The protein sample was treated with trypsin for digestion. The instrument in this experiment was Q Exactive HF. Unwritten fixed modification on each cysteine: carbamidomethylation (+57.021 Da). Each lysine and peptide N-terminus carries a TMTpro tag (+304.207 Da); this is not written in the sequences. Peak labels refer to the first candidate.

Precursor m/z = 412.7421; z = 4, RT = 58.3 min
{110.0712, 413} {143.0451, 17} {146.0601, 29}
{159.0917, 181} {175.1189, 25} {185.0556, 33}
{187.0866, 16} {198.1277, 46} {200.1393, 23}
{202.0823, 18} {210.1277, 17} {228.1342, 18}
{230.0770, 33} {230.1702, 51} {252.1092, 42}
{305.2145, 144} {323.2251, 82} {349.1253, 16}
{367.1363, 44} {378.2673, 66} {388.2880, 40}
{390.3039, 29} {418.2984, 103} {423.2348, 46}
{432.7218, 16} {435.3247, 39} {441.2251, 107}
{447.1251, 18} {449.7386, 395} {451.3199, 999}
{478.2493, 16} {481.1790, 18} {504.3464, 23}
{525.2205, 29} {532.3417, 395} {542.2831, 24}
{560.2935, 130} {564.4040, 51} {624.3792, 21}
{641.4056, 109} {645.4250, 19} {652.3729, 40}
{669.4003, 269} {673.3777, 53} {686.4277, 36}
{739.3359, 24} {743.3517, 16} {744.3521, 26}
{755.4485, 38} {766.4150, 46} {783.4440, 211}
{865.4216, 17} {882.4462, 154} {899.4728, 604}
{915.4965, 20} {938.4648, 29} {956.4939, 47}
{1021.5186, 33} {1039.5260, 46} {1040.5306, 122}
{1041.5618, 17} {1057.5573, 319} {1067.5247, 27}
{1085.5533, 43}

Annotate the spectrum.
451.32 [y1 +K], 564.40 [y2 +I], 418.30 [b1 +L], 532.34 [b2 +N], 669.40 [b3 +H], 783.44 [b4 +N], 449.74 [b5++ +D], 652.37 [b3-NH3], 766.42 [b4-NH3], 441.23 [b5-NH3++], 1067.52 [b6-NH3], 390.30 [a1], 504.35 [a2], 641.41 [a3], 755.45 [a4], 202.08 [internal ND-CO], 230.08 [internal ND], 252.11 [internal NH], 367.14 [internal HND], 481.18 [internal NHND], 110.07 [Imm-H], 159.09 [Imm-W], 305.21 [intact tag]

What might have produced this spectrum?
LNHNDWIK
Chance of being right: 99%
Not ruled out: nothing close

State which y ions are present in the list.
y1 and y2.

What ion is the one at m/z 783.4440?
The signal at m/z 783.4440 corresponds to b4, namely the first 4 residues (LNHN), charge 1+.

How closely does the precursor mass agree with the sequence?
Referenced to the computed m/z of 412.7420, the error is +0.2 ppm.

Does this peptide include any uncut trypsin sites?
It has none.